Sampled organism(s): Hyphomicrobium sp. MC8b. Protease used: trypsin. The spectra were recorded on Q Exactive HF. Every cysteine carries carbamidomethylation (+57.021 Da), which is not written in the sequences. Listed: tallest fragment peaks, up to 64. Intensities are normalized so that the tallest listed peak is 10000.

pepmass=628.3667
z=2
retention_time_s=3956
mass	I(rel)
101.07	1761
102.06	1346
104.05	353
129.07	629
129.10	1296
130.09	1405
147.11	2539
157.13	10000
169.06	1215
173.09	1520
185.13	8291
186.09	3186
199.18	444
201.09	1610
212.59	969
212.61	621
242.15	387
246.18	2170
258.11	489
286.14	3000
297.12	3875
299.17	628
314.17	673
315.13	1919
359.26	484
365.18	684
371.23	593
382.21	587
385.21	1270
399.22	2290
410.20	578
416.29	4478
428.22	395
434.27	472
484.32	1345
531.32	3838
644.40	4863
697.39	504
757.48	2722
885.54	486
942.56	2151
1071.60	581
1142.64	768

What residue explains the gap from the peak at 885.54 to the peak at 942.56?
A gap of 57.02 fits glycine (G), residue mass 57.02.

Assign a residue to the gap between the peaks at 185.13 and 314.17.
The two peaks differ by 129.04; this matches glutamate (E), residue mass 129.04.

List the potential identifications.
LAEGQIIDGLVK
Assignment confidence: secure, 99%

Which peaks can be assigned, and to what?
101.07 imm Q
102.06 imm E
129.10 y1-H2O
130.09 y1-NH3
147.11 y1
157.13 a2
173.09 AE-CO internal
185.13 b2
186.09 GQ internal
201.09 AE internal
242.15 QI internal
246.18 y2
258.11 AEG internal
286.14 IDG internal
297.12 EGQ-H2O internal
299.17 GQI internal
314.17 b3
315.13 EGQ internal
359.26 y3
385.21 DGLV internal
399.22 IIDG internal
416.29 y4
428.22 EGQI internal
434.27 y8-H2O²⁺
531.32 y5
644.40 y6
757.48 y7
885.54 y8
942.56 y9
1071.60 y10
1142.64 y11

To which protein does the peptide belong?
30S ribosomal protein S1 (SAMN04488557_0384, A0A1I7MV01, Hyphomicrobium facile), residues 201 to 212; number of other genes with the same peptide: 1.

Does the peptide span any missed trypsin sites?
None present.